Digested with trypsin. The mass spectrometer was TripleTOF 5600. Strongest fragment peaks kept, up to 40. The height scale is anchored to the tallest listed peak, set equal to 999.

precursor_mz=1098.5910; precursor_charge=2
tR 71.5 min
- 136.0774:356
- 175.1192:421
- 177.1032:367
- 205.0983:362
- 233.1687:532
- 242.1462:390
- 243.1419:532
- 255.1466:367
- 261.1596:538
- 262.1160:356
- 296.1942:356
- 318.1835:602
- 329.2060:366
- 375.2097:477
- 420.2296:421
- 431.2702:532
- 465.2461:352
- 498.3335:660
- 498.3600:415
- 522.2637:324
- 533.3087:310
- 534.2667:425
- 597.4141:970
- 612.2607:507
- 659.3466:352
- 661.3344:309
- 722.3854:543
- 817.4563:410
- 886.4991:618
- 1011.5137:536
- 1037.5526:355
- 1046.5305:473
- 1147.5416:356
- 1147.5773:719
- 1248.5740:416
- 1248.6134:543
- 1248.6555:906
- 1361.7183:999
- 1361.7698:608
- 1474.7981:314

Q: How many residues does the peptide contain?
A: Length: 20 residues.

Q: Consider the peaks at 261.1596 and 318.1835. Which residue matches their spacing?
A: The gap equals 57.0239 and corresponds to glycine (G), which has a residue mass of 57.0215.

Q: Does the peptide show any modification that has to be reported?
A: Affirmative: carbamidomethylation on C12.

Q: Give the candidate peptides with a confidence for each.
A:
#1 LFGFLGSLLTTC[+57.0215]SSDVPLLR (confidence 99%)

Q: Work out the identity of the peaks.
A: y(1) = 175.1192, y(4) = 498.3335, y(5) = 597.4141, y(8) = 886.4991, y(9) = 1046.5305, y(10) = 1147.5773, y(11) = 1248.6134, y(12) = 1361.7183, y(13) = 1474.7981, b(2) = 261.1596, b(3) = 318.1835, b(4) = 465.2461, b(7) = 722.3854, b(8)-18 = 817.4563, a(2) = 233.1687, internal-FG-28 = 177.1032, internal-FG = 205.0983

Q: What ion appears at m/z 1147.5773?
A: For m/z 1147.5773, the assignment is y(10): the last 10 residues (TCSSDVPLLR), charge 1+.

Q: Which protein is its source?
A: E3 ubiquitin-protein ligase HERC2 (Herc2, Q4U2R1), residues 2101 to 2120 (not unique: other genes encoding it, 1).

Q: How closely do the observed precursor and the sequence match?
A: m/z (calc) = 1098.5903; error = +0.6 ppm.